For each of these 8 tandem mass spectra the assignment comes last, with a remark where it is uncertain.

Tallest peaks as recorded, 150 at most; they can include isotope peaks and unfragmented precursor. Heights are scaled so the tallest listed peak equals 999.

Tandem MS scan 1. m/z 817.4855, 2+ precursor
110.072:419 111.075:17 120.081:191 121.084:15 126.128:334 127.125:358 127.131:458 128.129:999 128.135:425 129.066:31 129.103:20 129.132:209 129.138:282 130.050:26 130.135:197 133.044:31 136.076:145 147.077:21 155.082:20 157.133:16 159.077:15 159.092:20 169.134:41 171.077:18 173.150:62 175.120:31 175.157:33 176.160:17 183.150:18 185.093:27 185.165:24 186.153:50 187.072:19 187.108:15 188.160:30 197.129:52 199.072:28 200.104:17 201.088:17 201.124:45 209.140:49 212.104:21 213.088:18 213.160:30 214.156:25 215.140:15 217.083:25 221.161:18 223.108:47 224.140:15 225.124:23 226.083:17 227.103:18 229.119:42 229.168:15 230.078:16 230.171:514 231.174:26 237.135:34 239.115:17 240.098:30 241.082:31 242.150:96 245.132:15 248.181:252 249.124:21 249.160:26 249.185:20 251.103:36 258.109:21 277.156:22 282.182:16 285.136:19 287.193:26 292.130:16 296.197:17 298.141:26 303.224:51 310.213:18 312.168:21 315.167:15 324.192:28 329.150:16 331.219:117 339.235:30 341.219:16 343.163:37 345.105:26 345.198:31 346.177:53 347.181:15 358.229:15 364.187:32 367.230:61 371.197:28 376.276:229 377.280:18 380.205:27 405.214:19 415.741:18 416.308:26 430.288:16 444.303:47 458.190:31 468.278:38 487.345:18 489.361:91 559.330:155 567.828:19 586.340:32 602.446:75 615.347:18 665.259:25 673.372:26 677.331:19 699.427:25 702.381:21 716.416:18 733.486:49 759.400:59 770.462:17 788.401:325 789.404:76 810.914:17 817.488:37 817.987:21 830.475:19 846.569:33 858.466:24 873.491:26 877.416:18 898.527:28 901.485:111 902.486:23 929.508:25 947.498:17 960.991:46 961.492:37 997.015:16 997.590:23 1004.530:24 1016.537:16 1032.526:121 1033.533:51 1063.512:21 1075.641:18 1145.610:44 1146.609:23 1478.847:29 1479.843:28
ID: (tmt)-TLN(deam)NDIMLIK(tmt)
Confidence: 0.99
Labelled peaks:
376.276: y1 +K(tmt)
489.361: y2 +I
602.446: y3 +L
733.486: y4 +M
846.569: y5 +I
1075.641: y7 +ND
331.219: b1 +(tmt)-T
444.303: b2 +L
559.330: b3 +N(deam)
673.372: b4 +N
788.401: b5 +D
901.485: b6 +I
1032.526: b7 +M
1145.610: b8 +L
303.224: a1
416.308: a2
873.491: a6
1004.530: a7
817.488: p 2+
343.163: int LN(deam)N
345.105: int N(deam)ND
458.190: int LN(deam)ND
230.171: tag ion
126.128: reporter
127.125: reporter
127.131: reporter
128.129: reporter
128.135: reporter
129.132: reporter
129.138: reporter
130.135: reporter
231.174: tag ion isotope
377.280: y1 isotope
789.404: b5 isotope
817.987: p 2+ isotope
902.486: b6 isotope
1033.533: b7 isotope
1146.609: b8 isotope

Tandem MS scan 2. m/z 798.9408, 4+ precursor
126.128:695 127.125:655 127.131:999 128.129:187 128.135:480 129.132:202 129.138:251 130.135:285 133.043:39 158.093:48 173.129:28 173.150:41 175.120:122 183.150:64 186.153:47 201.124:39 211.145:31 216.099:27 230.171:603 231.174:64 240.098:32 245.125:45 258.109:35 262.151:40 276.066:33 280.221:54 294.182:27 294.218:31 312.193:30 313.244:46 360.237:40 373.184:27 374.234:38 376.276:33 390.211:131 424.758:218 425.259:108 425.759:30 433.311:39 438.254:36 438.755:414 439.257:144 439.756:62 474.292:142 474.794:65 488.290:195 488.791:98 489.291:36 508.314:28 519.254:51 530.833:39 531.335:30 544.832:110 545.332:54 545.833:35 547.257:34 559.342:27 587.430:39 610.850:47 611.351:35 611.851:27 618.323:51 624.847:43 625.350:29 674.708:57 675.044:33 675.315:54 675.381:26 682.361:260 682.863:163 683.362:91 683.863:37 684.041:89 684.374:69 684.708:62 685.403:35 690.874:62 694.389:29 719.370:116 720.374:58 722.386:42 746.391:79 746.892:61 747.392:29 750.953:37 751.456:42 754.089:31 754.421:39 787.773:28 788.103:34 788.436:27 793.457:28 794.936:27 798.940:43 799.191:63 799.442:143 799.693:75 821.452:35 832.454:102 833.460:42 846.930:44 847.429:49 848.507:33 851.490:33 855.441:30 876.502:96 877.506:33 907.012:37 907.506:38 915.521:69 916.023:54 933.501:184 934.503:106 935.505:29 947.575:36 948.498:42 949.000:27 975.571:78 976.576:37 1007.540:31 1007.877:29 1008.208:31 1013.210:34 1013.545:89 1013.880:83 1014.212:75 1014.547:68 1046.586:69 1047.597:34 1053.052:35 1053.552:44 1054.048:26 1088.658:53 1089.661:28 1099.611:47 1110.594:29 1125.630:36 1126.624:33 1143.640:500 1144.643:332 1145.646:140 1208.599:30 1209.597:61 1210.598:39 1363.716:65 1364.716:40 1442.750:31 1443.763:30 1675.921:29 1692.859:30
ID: (tmt)-K(tmt)C(cam)EVLC(cam)N(deam)QSNK(tmt)PITLTVEQSR
Confidence: 0.99
Labelled peaks:
175.120: y1 +R
262.151: y2 +S
390.211: y3 +Q
519.254: y4 +E
618.323: y5 +V
719.370: y6 +T
832.454: y7 +L
933.501: y8 +T
1046.586: y9 +I
1143.640: y10 +P
750.953: y11 2+ +K(tmt)
851.490: y13 2+ +SN
915.521: y14 2+ +Q
1053.052: y16 2+ +C(cam)N(deam)
587.430: b1 +(tmt)-K(tmt)
294.218: b1 2+
374.234: b2 2+ +C(cam)
876.502: b3 +E
438.755: b3 2+
975.571: b4 +V
488.290: b4 2+
1088.658: b5 +L
544.832: b5 2+
624.847: b6 2+ +C(cam)
1363.716: b7 +N(deam)
682.361: b7 2+
746.391: b8 2+ +Q
1692.859: b10 +SN
846.930: b10 2+
684.041: b11 3+ +K(tmt)
754.089: b13 3+ +PI
787.773: b14 3+ +T
158.093: y1-NH3
245.125: y2-NH3
373.184: y3-NH3
1125.630: y10-H2O
907.012: y14-NH3 2+
848.507: a3
947.575: a4
798.940: p 4+
173.129: int TV-CO
183.150: int PI-CO
201.124: int TV
211.145: int PI
216.099: int QS
240.098: int EQ-H2O
258.109: int EQ
276.066: int C(cam)N(deam)
294.182: int PIT-H2O
312.193: int PIT
559.342: int SNK(tmt)
133.043: Imm-C(cam)
230.171: tag ion
126.128: reporter
127.125: reporter
127.131: reporter
128.129: reporter
128.135: reporter
129.132: reporter
129.138: reporter
130.135: reporter
231.174: tag ion isotope
439.257: b3 2+ isotope
439.756: b3 2+ 2nd isotope
488.791: b4 2+ isotope
489.291: b4 2+ 2nd isotope
545.332: b5 2+ isotope
545.833: b5 2+ 2nd isotope
625.350: b6 2+ isotope
682.863: b7 2+ isotope
683.362: b7 2+ 2nd isotope
683.863: b7 2+ 3rd isotope
684.374: b11 3+ isotope
684.708: b11 3+ 2nd isotope
720.374: y6 isotope
746.892: b8 2+ isotope
747.392: b8 2+ 2nd isotope
751.456: y11 2+ isotope
754.421: b13 3+ isotope
788.103: b14 3+ isotope
788.436: b14 3+ 2nd isotope
799.191: p 4+ isotope
799.442: p 4+ 2nd isotope
799.693: p 4+ 3rd isotope
833.460: y7 isotope
847.429: b10 2+ isotope
877.506: b3 isotope
907.506: y14-NH3 2+ isotope
916.023: y14 2+ isotope
934.503: y8 isotope
935.505: y8 2nd isotope
976.576: b4 isotope
1047.597: y9 isotope
1053.552: y16 2+ isotope
1054.048: y16 2+ 2nd isotope
1089.661: b5 isotope
1126.624: y10-H2O isotope
1144.643: y10 isotope
1145.646: y10 2nd isotope
1364.716: b7 isotope

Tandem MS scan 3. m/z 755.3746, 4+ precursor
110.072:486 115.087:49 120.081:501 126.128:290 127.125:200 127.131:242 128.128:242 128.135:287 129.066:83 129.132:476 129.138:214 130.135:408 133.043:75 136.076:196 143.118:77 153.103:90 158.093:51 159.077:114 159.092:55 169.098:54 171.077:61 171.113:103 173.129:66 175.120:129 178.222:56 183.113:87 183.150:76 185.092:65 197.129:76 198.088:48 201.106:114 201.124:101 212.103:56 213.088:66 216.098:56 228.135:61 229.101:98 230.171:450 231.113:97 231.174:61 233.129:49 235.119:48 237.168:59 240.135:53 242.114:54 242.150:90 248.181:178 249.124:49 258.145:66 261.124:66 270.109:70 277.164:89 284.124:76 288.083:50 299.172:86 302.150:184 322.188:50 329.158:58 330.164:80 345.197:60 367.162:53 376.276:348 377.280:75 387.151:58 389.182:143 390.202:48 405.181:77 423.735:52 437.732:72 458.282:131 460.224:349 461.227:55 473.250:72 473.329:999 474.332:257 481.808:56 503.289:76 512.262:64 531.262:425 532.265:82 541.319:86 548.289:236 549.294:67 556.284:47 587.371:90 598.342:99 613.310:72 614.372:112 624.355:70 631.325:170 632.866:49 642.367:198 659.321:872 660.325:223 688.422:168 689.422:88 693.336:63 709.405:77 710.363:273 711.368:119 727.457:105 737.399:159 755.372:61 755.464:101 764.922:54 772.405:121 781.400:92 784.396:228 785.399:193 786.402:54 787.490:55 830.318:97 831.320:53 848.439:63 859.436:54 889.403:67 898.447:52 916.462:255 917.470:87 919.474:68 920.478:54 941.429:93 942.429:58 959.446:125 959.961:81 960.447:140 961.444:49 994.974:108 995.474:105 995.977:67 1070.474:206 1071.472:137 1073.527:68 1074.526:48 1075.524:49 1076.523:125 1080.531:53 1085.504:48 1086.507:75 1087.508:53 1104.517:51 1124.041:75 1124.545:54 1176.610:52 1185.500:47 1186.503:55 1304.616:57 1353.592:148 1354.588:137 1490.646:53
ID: (tmt)-DDAQLSGLASALRHPAN(deam)EC(cam)APYQFR picked at isotope +1
Confidence: 0.99
Labelled peaks:
175.120: y1 +R
322.188: y2 +F
613.310: y4 +YQ
710.363: y5 +P
781.400: y6 +A
941.429: y7 +C(cam)
1070.474: y8 +E
1185.500: y9 +N(deam)
1353.592: y11 +PA
1490.646: y12 +H
994.974: y17 2+
345.197: b1 +(tmt)-D
460.224: b2 +D
531.262: b3 +A
659.321: b4 +Q
772.405: b5 +L
859.436: b6 +S
916.462: b7 +G
158.093: y1-NH3
693.336: y5-NH3
898.447: b7-H2O
631.325: a4
240.135: int LSG-H2O
242.150: int GLA
258.145: int LSG
284.124: int PAN(deam)
389.182: int PYQ
110.072: Imm-H
120.081: Imm-F
133.043: Imm-C(cam)
136.076: Imm-Y
230.171: tag ion
126.128: reporter
127.125: reporter
127.131: reporter
128.128: reporter
128.135: reporter
129.132: reporter
129.138: reporter
130.135: reporter
231.174: tag ion isotope
461.227: b2 isotope
532.265: b3 isotope
660.325: b4 isotope
711.368: y5 isotope
917.470: b7 isotope
942.429: y7 isotope
995.474: y17 2+ isotope
995.977: y17 2+ 2nd isotope
1071.472: y8 isotope
1186.503: y9 isotope
1354.588: y11 isotope

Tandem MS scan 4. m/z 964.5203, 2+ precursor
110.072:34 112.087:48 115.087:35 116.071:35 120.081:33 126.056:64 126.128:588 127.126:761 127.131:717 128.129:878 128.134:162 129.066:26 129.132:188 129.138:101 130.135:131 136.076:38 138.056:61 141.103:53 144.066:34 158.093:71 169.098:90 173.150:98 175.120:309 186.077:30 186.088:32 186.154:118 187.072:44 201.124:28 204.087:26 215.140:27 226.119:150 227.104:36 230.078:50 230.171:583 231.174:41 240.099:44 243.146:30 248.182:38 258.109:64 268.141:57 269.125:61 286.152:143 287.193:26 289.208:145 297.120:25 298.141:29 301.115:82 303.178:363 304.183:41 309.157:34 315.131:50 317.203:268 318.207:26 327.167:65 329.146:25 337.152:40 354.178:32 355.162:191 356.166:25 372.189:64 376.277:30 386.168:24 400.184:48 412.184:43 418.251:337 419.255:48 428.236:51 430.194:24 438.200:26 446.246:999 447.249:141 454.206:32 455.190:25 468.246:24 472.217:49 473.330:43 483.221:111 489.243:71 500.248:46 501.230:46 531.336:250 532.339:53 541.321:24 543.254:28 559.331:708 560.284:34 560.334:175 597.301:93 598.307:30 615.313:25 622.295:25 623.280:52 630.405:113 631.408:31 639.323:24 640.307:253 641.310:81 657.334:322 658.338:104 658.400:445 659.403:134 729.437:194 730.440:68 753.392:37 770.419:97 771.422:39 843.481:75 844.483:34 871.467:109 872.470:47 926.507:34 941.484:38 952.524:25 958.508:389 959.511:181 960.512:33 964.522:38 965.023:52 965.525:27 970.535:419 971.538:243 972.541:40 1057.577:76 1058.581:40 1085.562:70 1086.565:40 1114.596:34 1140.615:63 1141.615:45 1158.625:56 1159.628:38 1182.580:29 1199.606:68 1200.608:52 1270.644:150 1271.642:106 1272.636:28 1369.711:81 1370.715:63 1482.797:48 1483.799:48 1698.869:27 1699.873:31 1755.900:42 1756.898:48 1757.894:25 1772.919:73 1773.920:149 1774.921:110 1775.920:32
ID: (tmt)-SELVANN(deam)VTLPAGEQR
Confidence: 0.99
Labelled peaks:
175.120: y1 +R
303.178: y2 +Q
489.243: y4 +GE
560.284: y5 +A
657.334: y6 +P
770.419: y7 +L
871.467: y8 +T
970.535: y9 +V
1085.562: y10 +N(deam)
1199.606: y11 +N
1270.644: y12 +A
1369.711: y13 +V
1482.797: y14 +L
317.203: b1 +(tmt)-S
446.246: b2 +E
559.331: b3 +L
658.400: b4 +V
729.437: b5 +A
843.481: b6 +N
958.508: b7 +N(deam)
1057.577: b8 +V
1158.625: b9 +T
158.093: y1-NH3
286.152: y2-NH3
472.217: y4-NH3
543.254: y5-NH3
639.323: y6-H2O
640.307: y6-NH3
753.392: y7-NH3
952.524: y9-H2O
1182.580: y11-NH3
428.236: b2-H2O
541.321: b3-H2O
941.484: b7-NH3
1140.615: b9-H2O
289.208: a1
418.251: a2
531.336: a3
630.405: a4
964.522: p 2+
129.066: int AG
141.103: int PA-CO
169.098: int PA
186.088: int AN
187.072: int GE
201.124: int VT
215.140: int TL
226.119: int PAG
230.078: int NN(deam)
240.099: int EQ-H2O
258.109: int EQ
297.120: int GEQ-H2O
301.115: int ANN(deam)
315.131: int GEQ
329.146: int NN(deam)V
355.162: int PAGE
386.168: int AGEQ
400.184: int VANN(deam)
430.194: int NN(deam)VT
483.221: int PAGEQ
112.087: Imm-R-NH3
230.171: tag ion
126.128: reporter
127.126: reporter
127.131: reporter
128.129: reporter
128.134: reporter
129.132: reporter
129.138: reporter
130.135: reporter
231.174: tag ion isotope
304.183: y2 isotope
318.207: b1 isotope
356.166: int PAGE isotope
419.255: a2 isotope
447.249: b2 isotope
532.339: a3 isotope
560.334: b3 isotope
631.408: a4 isotope
641.310: y6-NH3 isotope
658.338: y6 isotope
659.403: b4 isotope
730.440: b5 isotope
771.422: y7 isotope
844.483: b6 isotope
872.470: y8 isotope
959.511: b7 isotope
960.512: b7 2nd isotope
965.023: p 2+ isotope
965.525: p 2+ 2nd isotope
971.538: y9 isotope
972.541: y9 2nd isotope
1058.581: b8 isotope
1086.565: y10 isotope
1141.615: b9-H2O isotope
1159.628: b9 isotope
1200.608: y11 isotope
1271.642: y12 isotope
1272.636: y12 2nd isotope
1370.715: y13 isotope
1483.799: y14 isotope

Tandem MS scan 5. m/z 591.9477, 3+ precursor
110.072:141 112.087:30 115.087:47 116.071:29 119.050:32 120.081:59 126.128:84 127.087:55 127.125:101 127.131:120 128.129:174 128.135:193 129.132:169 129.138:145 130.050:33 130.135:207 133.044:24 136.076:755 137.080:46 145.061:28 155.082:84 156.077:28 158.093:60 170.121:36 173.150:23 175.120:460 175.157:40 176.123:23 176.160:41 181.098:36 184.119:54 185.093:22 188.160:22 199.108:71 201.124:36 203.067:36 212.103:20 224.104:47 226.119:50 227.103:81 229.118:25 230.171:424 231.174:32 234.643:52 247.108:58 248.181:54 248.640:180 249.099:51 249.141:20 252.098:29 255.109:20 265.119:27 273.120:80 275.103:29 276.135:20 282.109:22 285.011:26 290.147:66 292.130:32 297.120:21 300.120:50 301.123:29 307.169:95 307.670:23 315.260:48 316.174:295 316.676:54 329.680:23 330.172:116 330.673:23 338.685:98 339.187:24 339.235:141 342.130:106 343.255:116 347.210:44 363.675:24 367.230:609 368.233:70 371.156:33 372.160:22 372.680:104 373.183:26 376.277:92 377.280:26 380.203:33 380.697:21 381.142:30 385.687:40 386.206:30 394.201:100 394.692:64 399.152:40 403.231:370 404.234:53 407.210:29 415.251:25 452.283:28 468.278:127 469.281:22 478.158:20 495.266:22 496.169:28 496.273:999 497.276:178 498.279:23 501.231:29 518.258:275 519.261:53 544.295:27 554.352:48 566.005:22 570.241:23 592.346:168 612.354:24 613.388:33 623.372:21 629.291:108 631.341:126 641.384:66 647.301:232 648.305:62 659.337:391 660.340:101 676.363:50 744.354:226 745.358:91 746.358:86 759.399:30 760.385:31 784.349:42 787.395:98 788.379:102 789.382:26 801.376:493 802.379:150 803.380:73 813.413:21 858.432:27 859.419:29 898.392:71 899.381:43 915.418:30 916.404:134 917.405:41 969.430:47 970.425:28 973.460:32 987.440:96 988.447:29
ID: (tmt)-HEYQAN(deam)GPEDLN(deam)R
Confidence: 0.99
Labelled peaks:
175.120: y1 +R
290.147: y2 +N(deam)
403.231: y3 +L
518.258: y4 +D
647.301: y5 +E
744.354: y6 +P
372.680: y6 2+
801.376: y7 +G
916.404: y8 +N(deam)
987.440: y9 +A
367.230: b1 +(tmt)-H
184.119: b1 2+
496.273: b2 +E
248.640: b2 2+
659.337: b3 +Y
330.172: b3 2+
787.395: b4 +Q
394.201: b4 2+
858.432: b5 +A
973.460: b6 +N(deam)
158.093: y1-NH3
273.120: y2-NH3
386.206: y3-NH3
501.231: y4-NH3
629.291: y5-H2O
363.675: y6-H2O 2+
784.349: y7-NH3
898.392: y8-H2O
899.381: y8-NH3
969.430: y9-H2O
385.687: b4-NH3 2+
339.235: a1
468.278: a2
631.341: a3
759.399: a4
127.087: int GP-CO
155.082: int GP
199.108: int PE-CO
201.124: int DL-CO
227.103: int PE
229.118: int DL
292.130: int YQ
342.130: int PED
399.152: int N(deam)GPE
570.241: int PEDLN(deam)
110.072: Imm-H
112.087: Imm-R-NH3
136.076: Imm-Y
230.171: tag ion
126.128: reporter
127.125: reporter
127.131: reporter
128.129: reporter
128.135: reporter
129.132: reporter
129.138: reporter
130.135: reporter
137.080: Imm-Y isotope
176.123: y1 isotope
231.174: tag ion isotope
249.141: b2 2+ isotope
330.673: b3 2+ isotope
368.233: b1 isotope
373.183: y6 2+ isotope
404.234: y3 isotope
469.281: a2 isotope
497.276: b2 isotope
498.279: b2 2nd isotope
519.261: y4 isotope
648.305: y5 isotope
660.340: b3 isotope
745.358: y6 isotope
746.358: y6 2nd isotope
802.379: y7 isotope
803.380: y7 2nd isotope
917.405: y8 isotope
970.425: y9-H2O isotope
988.447: y9 isotope

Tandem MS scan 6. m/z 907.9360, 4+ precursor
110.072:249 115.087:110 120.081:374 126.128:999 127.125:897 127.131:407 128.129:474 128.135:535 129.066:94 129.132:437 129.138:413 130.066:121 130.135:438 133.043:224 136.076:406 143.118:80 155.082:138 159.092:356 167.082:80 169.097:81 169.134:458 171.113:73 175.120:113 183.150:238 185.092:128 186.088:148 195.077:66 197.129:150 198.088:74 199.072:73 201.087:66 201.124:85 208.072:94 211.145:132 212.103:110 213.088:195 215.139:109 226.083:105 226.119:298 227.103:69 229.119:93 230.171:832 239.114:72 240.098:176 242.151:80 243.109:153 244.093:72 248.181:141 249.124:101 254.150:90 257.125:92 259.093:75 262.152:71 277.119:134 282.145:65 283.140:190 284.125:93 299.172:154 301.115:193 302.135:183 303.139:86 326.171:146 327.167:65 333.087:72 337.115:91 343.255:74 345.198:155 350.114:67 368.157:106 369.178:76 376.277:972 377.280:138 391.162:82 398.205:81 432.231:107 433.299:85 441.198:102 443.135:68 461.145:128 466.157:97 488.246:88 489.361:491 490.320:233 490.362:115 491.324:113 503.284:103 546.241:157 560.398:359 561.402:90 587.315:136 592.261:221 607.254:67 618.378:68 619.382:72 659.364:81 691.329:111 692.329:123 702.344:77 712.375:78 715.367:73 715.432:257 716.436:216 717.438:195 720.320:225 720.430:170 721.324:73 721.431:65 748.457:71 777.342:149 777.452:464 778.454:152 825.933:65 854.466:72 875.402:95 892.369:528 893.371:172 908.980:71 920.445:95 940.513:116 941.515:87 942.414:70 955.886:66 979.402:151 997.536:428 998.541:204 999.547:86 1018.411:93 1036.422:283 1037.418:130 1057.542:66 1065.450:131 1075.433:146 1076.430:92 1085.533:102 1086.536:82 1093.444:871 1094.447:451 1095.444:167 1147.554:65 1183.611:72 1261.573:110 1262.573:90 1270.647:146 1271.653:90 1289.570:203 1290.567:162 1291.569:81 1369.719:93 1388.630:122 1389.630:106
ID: (tmt)-DSC(cam)QGDSGGPVVC(cam)N(deam)GQLQGIVSWGYGC(cam)ALK(tmt)
Confidence: 0.80
Competing matches: none of these - 0.20
Labelled peaks:
376.277: y1 +K(tmt)
489.361: y2 +L
560.398: y3 +A
720.430: y4 +C(cam)
777.452: y5 +G
940.513: y6 +Y
997.536: y7 +G
1183.611: y8 +W
1270.647: y9 +S
1369.719: y10 +V
345.198: b1 +(tmt)-D
432.231: b2 +S
592.261: b3 +C(cam)
720.320: b4 +Q
777.342: b5 +G
892.369: b6 +D
979.402: b7 +S
1036.422: b8 +G
1093.444: b9 +G
1289.570: b11 +PV
1388.630: b12 +V
825.933: y13-NH3 2+
1018.411: b8-H2O
1075.433: b9-H2O
692.329: a4
1065.450: a9
1261.573: a11
143.118: int GI-CO
155.082: int GP
169.134: int PV-CO
171.113: int GI
186.088: int QG
197.129: int PV
212.103: int GGP
242.151: int QL
254.150: int GPV
299.172: int GQL
301.115: int QGD
333.087: int C(cam)N(deam)G
461.145: int C(cam)QGD
133.043: Imm-C(cam)
136.076: Imm-Y
159.092: Imm-W
230.171: tag ion
126.128: reporter
127.125: reporter
127.131: reporter
128.129: reporter
128.135: reporter
129.132: reporter
129.138: reporter
130.135: reporter
377.280: y1 isotope
490.362: y2 isotope
561.402: y3 isotope
721.324: b4 isotope
721.431: y4 isotope
778.454: y5 isotope
893.371: b6 isotope
941.515: y6 isotope
998.541: y7 isotope
999.547: y7 2nd isotope
1037.418: b8 isotope
1076.430: b9-H2O isotope
1094.447: b9 isotope
1095.444: b9 2nd isotope
1262.573: a11 isotope
1271.653: y9 isotope
1290.567: b11 isotope
1291.569: b11 2nd isotope
1389.630: b12 isotope

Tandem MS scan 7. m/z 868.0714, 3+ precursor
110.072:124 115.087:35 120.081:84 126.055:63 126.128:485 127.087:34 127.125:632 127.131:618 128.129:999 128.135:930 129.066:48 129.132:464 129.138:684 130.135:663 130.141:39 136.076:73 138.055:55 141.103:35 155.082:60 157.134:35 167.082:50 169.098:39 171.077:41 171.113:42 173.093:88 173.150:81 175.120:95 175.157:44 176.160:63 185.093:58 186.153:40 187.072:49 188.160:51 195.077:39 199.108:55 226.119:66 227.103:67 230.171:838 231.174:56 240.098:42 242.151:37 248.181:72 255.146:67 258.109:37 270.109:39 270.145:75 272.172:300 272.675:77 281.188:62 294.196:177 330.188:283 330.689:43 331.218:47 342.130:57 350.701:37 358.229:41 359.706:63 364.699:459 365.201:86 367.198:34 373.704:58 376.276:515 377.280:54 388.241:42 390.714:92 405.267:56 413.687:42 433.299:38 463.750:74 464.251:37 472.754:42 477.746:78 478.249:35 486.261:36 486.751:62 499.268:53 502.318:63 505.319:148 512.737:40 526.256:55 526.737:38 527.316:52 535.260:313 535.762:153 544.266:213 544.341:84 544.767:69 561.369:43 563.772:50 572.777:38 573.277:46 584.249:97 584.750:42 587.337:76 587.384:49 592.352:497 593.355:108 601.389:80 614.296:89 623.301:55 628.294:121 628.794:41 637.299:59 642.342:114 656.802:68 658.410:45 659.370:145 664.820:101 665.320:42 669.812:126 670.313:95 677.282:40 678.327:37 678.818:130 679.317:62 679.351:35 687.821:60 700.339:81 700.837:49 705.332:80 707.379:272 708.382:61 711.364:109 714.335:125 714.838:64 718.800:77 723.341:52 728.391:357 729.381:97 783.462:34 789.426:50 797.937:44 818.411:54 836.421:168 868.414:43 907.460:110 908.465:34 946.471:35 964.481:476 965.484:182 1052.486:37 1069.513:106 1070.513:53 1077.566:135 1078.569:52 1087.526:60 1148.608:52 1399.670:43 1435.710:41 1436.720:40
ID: (tmt)-TGRDS(ph)PEN(deam)GETAIGAEDSEK(tmt)
Confidence: 0.99
Labelled peaks:
376.276: y1 +K(tmt)
505.319: y2 +E
592.352: y3 +S
707.379: y4 +D
836.421: y5 +E
907.460: y6 +A
964.481: y7 +G
1077.566: y8 +I
1148.608: y9 +A
1435.710: y12 +GET
331.218: b1 +(tmt)-T
388.241: b2 +G
544.341: b3 +R
659.370: b4 +D
330.188: b4 2+
413.687: b5 2+ +S(ph)
526.737: b7 2+ +PE
584.249: b8 2+ +N(deam)
677.282: b10 2+ +GE
818.411: y5-H2O
946.471: y7-H2O
527.316: b3-NH3
642.342: b4-NH3
728.391: b5-H3PO4
364.699: b5-H3PO4 2+
477.746: b7-H3PO4 2+
1069.513: b8-H3PO4
535.260: b8-H3PO4 2+
563.772: b9-H3PO4 2+
628.294: b10-H3PO4 2+
678.818: b11-H3PO4 2+
718.800: b11-H2O 2+
714.335: b12-H3PO4 2+
129.066: int GA
155.082: int TA-H2O
171.113: int IG
173.093: int TA
187.072: int GE
199.108: int PE-CO
227.103: int PE
240.098: int GAE-H2O
242.151: int AIG
258.109: int GAE
342.130: int PEN(deam)
230.171: tag ion
126.128: reporter
127.125: reporter
127.131: reporter
128.129: reporter
128.135: reporter
129.132: reporter
129.138: reporter
130.135: reporter
130.141: reporter
231.174: tag ion isotope
330.689: b4 2+ isotope
365.201: b5-H3PO4 2+ isotope
377.280: y1 isotope
478.249: b7-H3PO4 2+ isotope
535.762: b8-H3PO4 2+ isotope
584.750: b8 2+ isotope
593.355: y3 isotope
628.794: b10-H3PO4 2+ isotope
679.317: b11-H3PO4 2+ isotope
708.382: y4 isotope
714.838: b12-H3PO4 2+ isotope
908.465: y6 isotope
965.484: y7 isotope
1070.513: b8-H3PO4 isotope
1078.569: y8 isotope
1436.720: y12 isotope

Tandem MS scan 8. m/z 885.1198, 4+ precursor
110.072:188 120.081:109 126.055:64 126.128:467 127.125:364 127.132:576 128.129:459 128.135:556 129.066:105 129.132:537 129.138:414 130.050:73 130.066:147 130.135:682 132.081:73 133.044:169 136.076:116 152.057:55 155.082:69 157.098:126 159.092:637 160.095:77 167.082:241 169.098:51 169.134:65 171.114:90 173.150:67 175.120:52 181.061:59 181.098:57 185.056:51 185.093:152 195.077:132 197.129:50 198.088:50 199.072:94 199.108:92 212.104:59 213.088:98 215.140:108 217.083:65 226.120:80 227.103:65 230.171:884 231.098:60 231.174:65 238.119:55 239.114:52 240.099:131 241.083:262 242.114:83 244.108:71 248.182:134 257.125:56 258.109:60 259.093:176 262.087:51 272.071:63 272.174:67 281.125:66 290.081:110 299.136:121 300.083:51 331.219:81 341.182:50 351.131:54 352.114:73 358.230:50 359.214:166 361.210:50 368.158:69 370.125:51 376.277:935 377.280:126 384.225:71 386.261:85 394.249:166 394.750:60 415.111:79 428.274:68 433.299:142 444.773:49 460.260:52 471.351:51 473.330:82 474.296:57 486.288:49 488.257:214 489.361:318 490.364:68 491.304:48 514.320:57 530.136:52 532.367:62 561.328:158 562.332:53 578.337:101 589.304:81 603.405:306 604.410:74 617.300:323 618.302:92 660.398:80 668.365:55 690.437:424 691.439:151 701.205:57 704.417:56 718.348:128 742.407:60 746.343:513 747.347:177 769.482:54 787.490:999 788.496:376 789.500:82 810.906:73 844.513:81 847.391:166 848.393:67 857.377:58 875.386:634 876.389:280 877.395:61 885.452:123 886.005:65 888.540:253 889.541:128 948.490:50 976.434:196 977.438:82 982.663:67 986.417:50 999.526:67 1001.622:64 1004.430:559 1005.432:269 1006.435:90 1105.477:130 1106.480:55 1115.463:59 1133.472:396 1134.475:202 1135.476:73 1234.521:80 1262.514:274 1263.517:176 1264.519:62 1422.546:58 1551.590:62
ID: no reliable match

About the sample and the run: Biological source: Mus musculus.